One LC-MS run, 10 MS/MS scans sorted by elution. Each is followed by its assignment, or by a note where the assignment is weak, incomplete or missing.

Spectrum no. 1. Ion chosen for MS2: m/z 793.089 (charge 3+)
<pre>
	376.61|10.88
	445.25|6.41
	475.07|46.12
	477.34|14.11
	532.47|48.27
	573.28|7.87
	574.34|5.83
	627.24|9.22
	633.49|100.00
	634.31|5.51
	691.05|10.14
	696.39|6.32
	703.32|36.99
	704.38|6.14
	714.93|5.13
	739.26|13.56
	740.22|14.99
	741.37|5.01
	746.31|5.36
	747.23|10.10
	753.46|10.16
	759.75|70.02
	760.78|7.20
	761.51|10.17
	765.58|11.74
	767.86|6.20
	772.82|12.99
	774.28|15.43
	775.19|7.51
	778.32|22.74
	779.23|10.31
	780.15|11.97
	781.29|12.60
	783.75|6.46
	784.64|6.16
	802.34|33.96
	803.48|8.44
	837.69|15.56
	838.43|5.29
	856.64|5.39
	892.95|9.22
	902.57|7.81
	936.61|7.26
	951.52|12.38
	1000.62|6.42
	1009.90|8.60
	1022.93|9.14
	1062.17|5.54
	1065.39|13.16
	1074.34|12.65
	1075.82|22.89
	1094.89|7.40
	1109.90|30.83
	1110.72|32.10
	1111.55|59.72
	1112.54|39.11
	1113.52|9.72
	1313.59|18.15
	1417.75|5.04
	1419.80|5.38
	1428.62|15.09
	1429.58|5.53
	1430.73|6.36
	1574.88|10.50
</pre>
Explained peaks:
m/z 477.34: y(2)+
m/z 475.07: y(4)++
m/z 532.47: y(5)++
m/z 633.49: y(7)++
m/z 691.05: y(8)++
m/z 739.26: y(9)++
m/z 1574.88: y(10)+
m/z 837.69: y(11)++
m/z 445.25: b(2)+
m/z 574.34: b(3)+
m/z 703.32: b(4)+
m/z 802.34: b(5)+
m/z 1111.55: b(8)+
m/z 1313.59: b(10)+
m/z 1428.62: b(11)+
m/z 714.93: b(11)++
m/z 892.95: y(12)-H2O++
m/z 704.38: b(4)+ isotope
m/z 803.48: b(5)+ isotope
m/z 1112.54: b(8)+ isotope
m/z 1429.58: b(11)+ isotope
ID: [+229.1629]-SQEEVPPDSDDNK[+229.1629]TK[+229.1629] selected as M+1
Confidence: high
Molecular formula: C92[13C]12H169N22[15N]3O37
Monoisotopic mass: 2375.2425 Da

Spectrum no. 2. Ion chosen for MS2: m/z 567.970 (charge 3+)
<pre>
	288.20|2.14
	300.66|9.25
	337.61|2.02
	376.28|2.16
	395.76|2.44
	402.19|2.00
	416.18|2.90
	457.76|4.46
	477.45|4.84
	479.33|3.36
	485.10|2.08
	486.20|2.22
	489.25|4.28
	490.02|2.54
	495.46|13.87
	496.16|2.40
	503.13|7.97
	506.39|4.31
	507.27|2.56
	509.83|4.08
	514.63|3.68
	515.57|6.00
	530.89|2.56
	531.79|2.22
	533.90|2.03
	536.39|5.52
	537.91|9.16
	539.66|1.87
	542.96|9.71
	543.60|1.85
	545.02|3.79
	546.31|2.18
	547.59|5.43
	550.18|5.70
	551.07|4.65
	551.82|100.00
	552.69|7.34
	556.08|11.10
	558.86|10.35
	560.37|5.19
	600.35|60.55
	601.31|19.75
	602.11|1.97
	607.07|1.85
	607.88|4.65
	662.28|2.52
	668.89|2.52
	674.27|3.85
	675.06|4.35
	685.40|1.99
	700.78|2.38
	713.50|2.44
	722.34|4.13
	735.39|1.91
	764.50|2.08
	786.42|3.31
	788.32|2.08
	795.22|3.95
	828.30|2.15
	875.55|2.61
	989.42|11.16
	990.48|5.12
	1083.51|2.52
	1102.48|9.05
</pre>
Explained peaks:
m/z 288.20: y(2)+
m/z 402.19: y(3)+
m/z 503.13: y(4)+
m/z 300.66: y(5)++
m/z 713.50: y(6)+
m/z 457.76: y(8)++
m/z 674.27: b(4)+
m/z 788.32: b(5)+
m/z 875.55: b(6)+
m/z 989.42: b(7)+
m/z 495.46: b(7)++
m/z 1102.48: b(8)+
m/z 551.82: b(8)++
m/z 556.08: y(10)-NH3++
m/z 542.96: b(8)-H2O++
m/z 600.35: y(5)+ or b(9)++
m/z 990.48: b(7)+ isotope
ID: [+229.1629]-DETVNSNIPTNLR
Confidence: high
Molecular formula: C68[13C]4H121N20[15N]O26
Monoisotopic mass: 1700.8896 Da
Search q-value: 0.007

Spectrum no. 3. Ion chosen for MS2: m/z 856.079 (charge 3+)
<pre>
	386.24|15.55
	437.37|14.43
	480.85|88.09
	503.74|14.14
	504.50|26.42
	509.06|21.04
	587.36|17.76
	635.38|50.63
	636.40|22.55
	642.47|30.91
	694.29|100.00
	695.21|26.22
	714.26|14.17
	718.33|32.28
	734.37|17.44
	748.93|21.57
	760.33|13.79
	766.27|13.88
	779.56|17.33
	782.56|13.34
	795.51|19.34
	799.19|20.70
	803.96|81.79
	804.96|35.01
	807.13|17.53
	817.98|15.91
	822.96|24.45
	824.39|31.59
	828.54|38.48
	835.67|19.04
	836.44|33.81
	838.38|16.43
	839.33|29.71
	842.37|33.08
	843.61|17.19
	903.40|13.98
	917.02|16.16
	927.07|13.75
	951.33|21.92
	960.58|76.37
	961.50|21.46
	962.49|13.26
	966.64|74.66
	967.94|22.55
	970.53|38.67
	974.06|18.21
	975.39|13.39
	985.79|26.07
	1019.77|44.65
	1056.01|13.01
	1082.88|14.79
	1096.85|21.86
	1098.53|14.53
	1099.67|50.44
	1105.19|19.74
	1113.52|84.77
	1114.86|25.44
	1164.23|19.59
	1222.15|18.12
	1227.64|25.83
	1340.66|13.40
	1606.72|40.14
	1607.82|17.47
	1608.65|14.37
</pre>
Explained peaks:
m/z 635.38: y(3)+
m/z 734.37: y(4)+
m/z 960.58: y(6)+
m/z 480.85: y(6)++
m/z 1340.66: y(10)+
m/z 799.19: y(12)++
m/z 927.07: y(14)++
m/z 386.24: b(2)+
m/z 842.37: b(6)+
m/z 970.53: b(7)+
m/z 1098.53: b(8)+
m/z 1606.72: b(13)+
m/z 803.96: b(13)++
m/z 917.02: b(15)++
m/z 966.64: b(16)++
m/z 824.39: b(6)-H2O+
m/z 642.47: y(9)++ or b(10)++
m/z 636.40: y(3)+ isotope
m/z 961.50: y(6)+ isotope
m/z 1607.82: b(13)+ isotope
ID: [+229.1629]-GVAEQQQQQGC[+47.9847]GDPEVMQK[+229.1629]
Confidence: fairly high
Molecular formula: C98[13C]8H174N28[15N]2O39S2
Monoisotopic mass: 2565.2205 Da

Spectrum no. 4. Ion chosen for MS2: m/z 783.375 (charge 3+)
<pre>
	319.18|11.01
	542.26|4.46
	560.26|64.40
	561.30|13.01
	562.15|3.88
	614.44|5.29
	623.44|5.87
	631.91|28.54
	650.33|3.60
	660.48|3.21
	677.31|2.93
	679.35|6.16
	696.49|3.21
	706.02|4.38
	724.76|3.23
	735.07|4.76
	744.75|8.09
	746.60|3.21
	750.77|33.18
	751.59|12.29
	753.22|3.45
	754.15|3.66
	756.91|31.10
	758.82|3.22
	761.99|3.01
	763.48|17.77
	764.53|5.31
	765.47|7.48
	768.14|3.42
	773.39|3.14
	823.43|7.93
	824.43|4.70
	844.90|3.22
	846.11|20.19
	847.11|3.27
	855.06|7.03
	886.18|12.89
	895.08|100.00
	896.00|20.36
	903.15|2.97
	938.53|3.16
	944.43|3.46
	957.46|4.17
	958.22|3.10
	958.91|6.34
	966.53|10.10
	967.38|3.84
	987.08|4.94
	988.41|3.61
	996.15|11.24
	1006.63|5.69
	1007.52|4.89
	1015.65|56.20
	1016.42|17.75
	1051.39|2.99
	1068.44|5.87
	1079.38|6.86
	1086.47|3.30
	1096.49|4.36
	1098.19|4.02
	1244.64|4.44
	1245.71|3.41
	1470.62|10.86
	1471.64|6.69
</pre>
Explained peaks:
m/z 319.18: y(3)+
m/z 660.48: y(6)+
m/z 823.43: y(7)+
m/z 938.53: y(8)+
m/z 631.91: y(11)++
m/z 846.11: y(14)++
m/z 895.08: y(15)++
m/z 996.15: y(17)++
m/z 560.26: b(3)+
m/z 1086.47: b(7)+
m/z 706.02: b(10)++
m/z 763.48: b(11)++
m/z 844.90: b(12)++
m/z 1015.65: b(15)++
m/z 1244.64: y(11)-H2O+
m/z 886.18: y(15)-H2O++
m/z 542.26: b(3)-H2O+
m/z 1068.44: b(7)-H2O+
m/z 561.30: b(3)+ isotope
m/z 824.43: y(7)+ isotope
m/z 1245.71: y(11)-H2O+ isotope
ID: [+229.1629]-QSDPY[+79.9663]SVPARDYLIDGSR
Confidence: fairly high
Molecular formula: C96[13C]4H156N26[15N]O36P
Monoisotopic mass: 2347.1048 Da

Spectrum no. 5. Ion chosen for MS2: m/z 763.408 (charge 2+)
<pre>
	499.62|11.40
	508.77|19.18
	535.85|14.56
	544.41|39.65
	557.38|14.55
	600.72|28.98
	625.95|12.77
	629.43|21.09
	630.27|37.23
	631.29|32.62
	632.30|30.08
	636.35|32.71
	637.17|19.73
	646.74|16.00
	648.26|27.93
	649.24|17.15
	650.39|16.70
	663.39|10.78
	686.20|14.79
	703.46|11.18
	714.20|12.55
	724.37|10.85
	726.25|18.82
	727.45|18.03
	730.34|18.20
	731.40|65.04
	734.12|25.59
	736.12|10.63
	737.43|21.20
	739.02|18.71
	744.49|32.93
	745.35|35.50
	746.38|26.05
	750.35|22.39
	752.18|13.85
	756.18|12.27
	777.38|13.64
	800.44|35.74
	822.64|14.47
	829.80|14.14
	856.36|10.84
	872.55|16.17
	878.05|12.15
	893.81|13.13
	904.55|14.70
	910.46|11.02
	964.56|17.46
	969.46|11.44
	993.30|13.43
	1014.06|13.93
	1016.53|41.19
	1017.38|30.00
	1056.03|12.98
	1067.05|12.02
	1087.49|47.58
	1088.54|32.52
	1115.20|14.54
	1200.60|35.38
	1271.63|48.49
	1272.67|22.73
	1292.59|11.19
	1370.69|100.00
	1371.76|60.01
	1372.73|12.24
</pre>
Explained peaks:
m/z 726.25: y(7)+
m/z 969.46: y(9)+
m/z 557.38: b(3)+
m/z 800.44: b(5)+
m/z 1016.53: b(7)+
m/z 1087.49: b(8)+
m/z 1200.60: b(9)+
m/z 1271.63: b(10)+
m/z 1370.69: b(11)+
m/z 1017.38: b(7)+ isotope
m/z 1088.54: b(8)+ isotope
m/z 1272.67: b(10)+ isotope
m/z 1371.76: b(11)+ isotope
ID: [+229.1629]-VLDQDTDAIAVH
Confidence: high
Molecular formula: C63[13C]4H109N16[15N]O23
Monoisotopic mass: 1524.7987 Da
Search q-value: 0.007

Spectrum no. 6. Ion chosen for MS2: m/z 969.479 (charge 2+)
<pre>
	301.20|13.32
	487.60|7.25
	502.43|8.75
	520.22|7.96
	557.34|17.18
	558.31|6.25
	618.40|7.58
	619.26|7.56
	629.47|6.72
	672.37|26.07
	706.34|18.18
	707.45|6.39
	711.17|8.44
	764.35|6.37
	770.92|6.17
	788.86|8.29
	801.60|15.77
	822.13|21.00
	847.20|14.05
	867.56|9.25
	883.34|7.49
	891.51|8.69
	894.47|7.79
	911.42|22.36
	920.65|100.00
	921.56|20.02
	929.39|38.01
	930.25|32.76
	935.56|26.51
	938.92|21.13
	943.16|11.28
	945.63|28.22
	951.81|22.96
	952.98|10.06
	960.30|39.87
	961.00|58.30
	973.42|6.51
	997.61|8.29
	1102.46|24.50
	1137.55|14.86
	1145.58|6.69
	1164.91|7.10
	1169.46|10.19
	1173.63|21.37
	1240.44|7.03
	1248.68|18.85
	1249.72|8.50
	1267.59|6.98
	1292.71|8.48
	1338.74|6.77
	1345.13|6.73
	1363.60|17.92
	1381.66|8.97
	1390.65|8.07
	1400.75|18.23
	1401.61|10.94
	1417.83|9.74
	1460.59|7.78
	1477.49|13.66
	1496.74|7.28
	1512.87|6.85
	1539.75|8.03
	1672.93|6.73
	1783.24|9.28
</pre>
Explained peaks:
m/z 520.22: y(3)+
m/z 706.34: y(5)+
m/z 894.47: y(7)+
m/z 1137.55: y(8)+
m/z 1381.66: y(10)+
m/z 1496.74: y(11)+
m/z 557.34: b(3)+
m/z 672.37: b(4)+
m/z 801.60: b(5)+
m/z 1145.58: b(7)+
m/z 1363.60: y(10)-H2O+
m/z 301.20: a(1)+
m/z 1390.65: a(10)+
m/z 960.30: prec-H2O++
m/z 558.31: b(3)+ isotope
m/z 707.45: y(5)+ isotope
ID: [+229.1629]-VLDDEY[+79.9663]TSSVGSK[+229.1629]
Confidence: high
Molecular formula: C75[13C]8H135N16[15N]2O32P
Monoisotopic mass: 1936.9436 Da

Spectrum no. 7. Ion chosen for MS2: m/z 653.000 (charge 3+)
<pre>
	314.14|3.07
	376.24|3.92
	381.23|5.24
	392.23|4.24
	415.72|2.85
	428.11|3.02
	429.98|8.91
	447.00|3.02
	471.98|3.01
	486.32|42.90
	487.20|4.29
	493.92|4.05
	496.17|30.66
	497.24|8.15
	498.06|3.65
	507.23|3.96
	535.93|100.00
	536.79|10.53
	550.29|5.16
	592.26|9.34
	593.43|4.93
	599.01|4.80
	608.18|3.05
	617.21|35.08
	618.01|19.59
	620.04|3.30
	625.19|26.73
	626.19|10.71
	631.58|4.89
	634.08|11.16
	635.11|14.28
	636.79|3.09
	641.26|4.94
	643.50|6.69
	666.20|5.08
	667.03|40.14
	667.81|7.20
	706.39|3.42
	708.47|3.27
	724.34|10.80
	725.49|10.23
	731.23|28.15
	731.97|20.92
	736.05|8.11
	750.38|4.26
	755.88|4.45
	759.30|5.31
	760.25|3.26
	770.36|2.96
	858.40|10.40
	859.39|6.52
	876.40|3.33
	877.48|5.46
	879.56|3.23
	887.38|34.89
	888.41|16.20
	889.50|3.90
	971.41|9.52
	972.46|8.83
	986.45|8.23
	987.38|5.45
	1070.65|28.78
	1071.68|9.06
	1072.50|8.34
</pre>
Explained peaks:
m/z 381.23: y(4)+
m/z 496.17: y(5)+
m/z 625.19: y(6)+
m/z 724.34: y(7)+
m/z 887.38: y(8)+
m/z 986.45: y(9)+
m/z 493.92: y(9)++
m/z 550.29: y(10)++
m/z 759.30: b(6)+
m/z 858.40: b(7)+
m/z 971.41: b(8)+
m/z 486.32: b(8)++
m/z 1070.65: b(9)+
m/z 535.93: b(9)++
m/z 617.21: b(10)++
m/z 667.03: b(11)++
m/z 497.24: y(5)+ isotope
m/z 626.19: y(6)+ isotope
m/z 760.25: b(6)+ isotope
m/z 859.39: b(7)+ isotope
m/z 888.41: y(8)+ isotope
m/z 987.38: y(9)+ isotope
m/z 1071.68: b(9)+ isotope
ID: [+229.1629]-SAGQGEVLVYVEDPAGH
Confidence: high
Molecular formula: C83[13C]4H134N21[15N]O29
Monoisotopic mass: 1955.9792 Da
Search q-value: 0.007

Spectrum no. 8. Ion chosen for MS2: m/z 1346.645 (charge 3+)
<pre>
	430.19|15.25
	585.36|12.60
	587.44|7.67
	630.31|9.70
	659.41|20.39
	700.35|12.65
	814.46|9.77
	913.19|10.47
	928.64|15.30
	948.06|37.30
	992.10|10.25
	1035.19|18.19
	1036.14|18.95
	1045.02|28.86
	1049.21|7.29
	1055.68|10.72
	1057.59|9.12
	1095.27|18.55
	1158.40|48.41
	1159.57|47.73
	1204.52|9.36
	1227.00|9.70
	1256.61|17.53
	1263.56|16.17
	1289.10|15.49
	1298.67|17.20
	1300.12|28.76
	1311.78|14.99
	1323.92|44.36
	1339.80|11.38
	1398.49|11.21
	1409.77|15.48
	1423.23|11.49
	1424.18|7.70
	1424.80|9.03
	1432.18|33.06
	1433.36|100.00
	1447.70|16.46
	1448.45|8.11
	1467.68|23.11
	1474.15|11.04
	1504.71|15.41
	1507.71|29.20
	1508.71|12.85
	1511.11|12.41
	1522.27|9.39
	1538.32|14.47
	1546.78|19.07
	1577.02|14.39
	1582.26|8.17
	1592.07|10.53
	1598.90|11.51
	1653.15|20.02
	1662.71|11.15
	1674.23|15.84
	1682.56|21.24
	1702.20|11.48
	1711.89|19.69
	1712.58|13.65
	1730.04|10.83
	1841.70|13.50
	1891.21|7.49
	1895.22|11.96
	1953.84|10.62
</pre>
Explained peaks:
m/z 585.36: y(5)+
m/z 700.35: y(6)+
m/z 928.64: y(8)+
m/z 1057.59: y(9)+
m/z 1409.77: y(13)+
m/z 1432.18: y(27)++
m/z 1467.68: y(28)++
m/z 1511.11: y(29)++
m/z 1682.56: y(33)++
m/z 430.19: b(2)+
m/z 1398.49: b(26)++
m/z 1423.23: y(27)-H2O++
ID: [+229.1629]-AEPM[+15.9949]PSASSAPPASSLY[+79.9663]SSPVNSSAPLAEDIDPELAR selected as M+1
Confidence: very low
Alternatives: [+229.1629]-AEPM[+15.9949]PSASSAPPASSLYSS[+79.9663]PVNSSAPLAEDIDPELAR selected as M+1 (very low); [+229.1629]-AEPM[+15.9949]PSASSAPPASSLYSSPVNSS[+79.9663]APLAEDIDPELAR selected as M+1 (very low); [+229.1629]-AEPM[+15.9949]PSASSAPPASSLYS[+79.9663]SPVNSSAPLAEDIDPELAR selected as M+1 (very low)
The site of the modification is ambiguous.

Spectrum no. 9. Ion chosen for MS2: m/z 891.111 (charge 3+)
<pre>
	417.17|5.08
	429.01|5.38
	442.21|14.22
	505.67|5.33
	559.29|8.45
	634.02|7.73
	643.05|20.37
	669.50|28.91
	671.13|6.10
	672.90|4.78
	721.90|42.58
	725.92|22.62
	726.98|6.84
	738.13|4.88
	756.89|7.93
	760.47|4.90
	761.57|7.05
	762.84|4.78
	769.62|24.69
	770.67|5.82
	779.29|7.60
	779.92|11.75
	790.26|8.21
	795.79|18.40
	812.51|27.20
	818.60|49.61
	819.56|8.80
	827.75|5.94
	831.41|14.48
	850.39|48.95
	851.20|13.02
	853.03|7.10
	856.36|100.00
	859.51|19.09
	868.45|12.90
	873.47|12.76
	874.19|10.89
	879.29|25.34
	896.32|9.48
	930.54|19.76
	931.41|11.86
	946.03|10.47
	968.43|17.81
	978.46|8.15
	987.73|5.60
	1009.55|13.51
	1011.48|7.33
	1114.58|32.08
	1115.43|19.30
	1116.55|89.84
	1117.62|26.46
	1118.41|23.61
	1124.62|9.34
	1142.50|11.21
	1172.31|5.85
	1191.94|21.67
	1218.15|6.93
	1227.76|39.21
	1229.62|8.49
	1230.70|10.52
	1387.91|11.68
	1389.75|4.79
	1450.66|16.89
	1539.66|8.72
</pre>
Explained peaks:
m/z 1114.58: y(11)+
m/z 1229.62: y(12)+
m/z 831.41: b(6)+
m/z 930.54: b(7)+
m/z 987.73: b(8)+
m/z 1116.55: b(9)+
m/z 643.05: b(11)++
m/z 721.90: b(13)++
m/z 779.29: b(14)++
m/z 856.36: b(16)++
m/z 1142.50: b(21)++
m/z 1191.94: b(22)++
m/z 1539.66: b(14)-H2O+
m/z 1218.15: b(23)-H2O++
m/z 931.41: b(7)+ isotope
m/z 1115.43: y(11)+ isotope
m/z 1117.62: b(9)+ isotope
ID: [+229.1629]-LSQSGEVGEPAGTDPGLDDLDVALS
Confidence: fairly high
Molecular formula: C110[13C]4H184N27[15N]O45
Monoisotopic mass: 2670.3075 Da
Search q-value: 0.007

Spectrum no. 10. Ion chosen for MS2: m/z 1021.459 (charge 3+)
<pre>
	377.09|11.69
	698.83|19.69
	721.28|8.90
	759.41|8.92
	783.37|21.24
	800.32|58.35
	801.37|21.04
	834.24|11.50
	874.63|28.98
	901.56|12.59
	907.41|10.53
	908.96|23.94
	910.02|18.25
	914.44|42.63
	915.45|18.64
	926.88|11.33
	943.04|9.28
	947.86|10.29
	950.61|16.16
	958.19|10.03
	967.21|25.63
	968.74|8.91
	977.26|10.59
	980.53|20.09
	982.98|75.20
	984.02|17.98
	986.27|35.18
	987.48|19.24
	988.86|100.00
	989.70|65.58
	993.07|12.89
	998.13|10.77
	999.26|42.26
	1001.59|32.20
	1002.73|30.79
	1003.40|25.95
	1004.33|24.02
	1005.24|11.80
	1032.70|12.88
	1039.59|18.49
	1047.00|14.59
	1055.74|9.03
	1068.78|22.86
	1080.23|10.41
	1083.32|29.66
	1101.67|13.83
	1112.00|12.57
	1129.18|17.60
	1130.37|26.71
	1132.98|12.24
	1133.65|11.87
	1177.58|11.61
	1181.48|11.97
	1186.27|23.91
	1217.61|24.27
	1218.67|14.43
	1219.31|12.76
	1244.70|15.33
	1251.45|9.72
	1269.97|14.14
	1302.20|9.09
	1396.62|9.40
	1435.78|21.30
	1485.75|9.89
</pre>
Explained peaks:
m/z 800.32: y(6)+
m/z 914.44: y(7)+
m/z 1130.37: y(9)+
m/z 1217.61: y(10)+
m/z 834.24: y(14)++
m/z 967.21: b(16)++
m/z 1302.20: b(21)++
m/z 1396.62: b(12)-H3PO4+
m/z 698.83: b(12)-H3PO4++
m/z 874.63: b(15)-H3PO4++
m/z 1001.59: b(17)-H2O++
m/z 1083.32: b(19)-H3PO4++
m/z 1435.78: b(24)-H2O++
m/z 783.37: b(13)++ or y(6)-NH3+
m/z 988.86: prec-H3PO4+++
m/z 801.37: y(6)+ isotope
m/z 915.45: y(7)+ isotope
m/z 1218.67: y(10)+ isotope
ID: [+229.1629]-GLISEEELGAS[+79.9663]VAS[+79.9663]LSSENPY[+79.9663]ATIR
Confidence: very low
Alternatives: [+229.1629]-GLIS[+79.9663]EEELGASVAS[+79.9663]LSSENPY[+79.9663]ATIR (very low); [+229.1629]-GLISEEELGASVAS[+79.9663]LS[+79.9663]SENPY[+79.9663]ATIR (very low); [+229.1629]-GLISEEELGASVAS[+79.9663]LSS[+79.9663]ENPY[+79.9663]ATIR (very low)
The site of the modification is ambiguous.

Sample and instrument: The sample derives from Homo sapiens. The sample: material: washed platelets; clinical group: healthy; extract: phosphotyrosine immunoaffinity enriched peptides. The protease here was trypsin. Fragmentation was carried out by CID, with Orbitrap Fusion ETD as the instrument. Fragment masses are of low resolution, good to about 0.5 m/z.